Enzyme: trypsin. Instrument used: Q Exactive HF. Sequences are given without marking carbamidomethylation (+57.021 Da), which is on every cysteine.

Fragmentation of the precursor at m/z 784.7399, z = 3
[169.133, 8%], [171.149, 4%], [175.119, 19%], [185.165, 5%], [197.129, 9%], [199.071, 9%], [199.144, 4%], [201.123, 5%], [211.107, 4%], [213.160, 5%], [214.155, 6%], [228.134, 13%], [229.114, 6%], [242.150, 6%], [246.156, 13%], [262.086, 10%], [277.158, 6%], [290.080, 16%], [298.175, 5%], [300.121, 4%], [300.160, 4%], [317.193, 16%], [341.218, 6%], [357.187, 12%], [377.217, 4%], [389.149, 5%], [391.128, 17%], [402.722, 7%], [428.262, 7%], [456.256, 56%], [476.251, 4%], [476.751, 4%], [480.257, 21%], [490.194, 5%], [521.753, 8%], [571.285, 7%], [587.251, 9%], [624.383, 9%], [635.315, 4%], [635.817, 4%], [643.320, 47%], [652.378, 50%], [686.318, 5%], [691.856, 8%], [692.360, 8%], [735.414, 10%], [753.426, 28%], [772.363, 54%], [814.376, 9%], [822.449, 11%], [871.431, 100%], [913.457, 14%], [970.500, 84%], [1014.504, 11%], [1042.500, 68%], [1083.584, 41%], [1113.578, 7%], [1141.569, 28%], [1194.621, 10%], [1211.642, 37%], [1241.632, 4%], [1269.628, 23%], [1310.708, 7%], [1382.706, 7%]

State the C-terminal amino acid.
The residue is arginine (R).

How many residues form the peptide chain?
Its length is 20 residues.

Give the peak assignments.
169.13 is int. VP-28; 171.15 is int. VV-28; 175.12 is y1; 185.17 is int. LV-28; 197.13 is int. VP; 199.14 is int. VV; 201.12 is int. VT; 213.16 is int. LV; 214.16 is int. QL-28; 228.13 is int. VQ; 242.15 is int. QL; 246.16 is y2; 262.09 is int. TC; 277.16 is b5^2+; 290.08 is int. CE; 298.18 is int. PVT; 317.19 is y3; 341.22 is int. VQL; 357.19 is b3; 377.22 is b7^2+; 389.15 is int. CEV; 391.13 is int. TCE; 428.26 is a4; 456.26 is b4; 476.75 is y8-18^2+; 480.26 is y4; 490.19 is int. VTCE; 521.75 is b9^2+; 571.29 is b10^2+; 587.25 is int. PVTCE; 624.38 is a6; 635.32 is b11^2+; 635.82 is b11^2+ 13C; 643.32 is y5; 652.38 is b6; 686.32 is int. PVTCEV; 691.86 is b12^2+; 692.36 is b12^2+ 13C; 735.41 is b7-18; 753.43 is b7; 772.36 is y6; 871.43 is y7; 913.46 is b8; 970.50 is y8; 1014.50 is a9; 1042.50 is b9; 1083.58 is y9; 1113.58 is a10; 1141.57 is b10; 1194.62 is y10-17; 1211.64 is y10; 1241.63 is a11; 1269.63 is b11; 1310.71 is y11; 1382.71 is b12

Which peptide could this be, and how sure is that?
RAEVPVTCEVQLVVEYYAAR
Certainty: firm

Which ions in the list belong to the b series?
b3, b4, b5, b6, b7, b8, b9, b10, b11 and b12.

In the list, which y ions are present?
y1, y2, y3, y4, y5, y6, y7, y8, y9, y10 and y11.

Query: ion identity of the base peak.
Peak at m/z 871.431, assigned y7: the last 7 residues (VEYYAAR), charge 1+.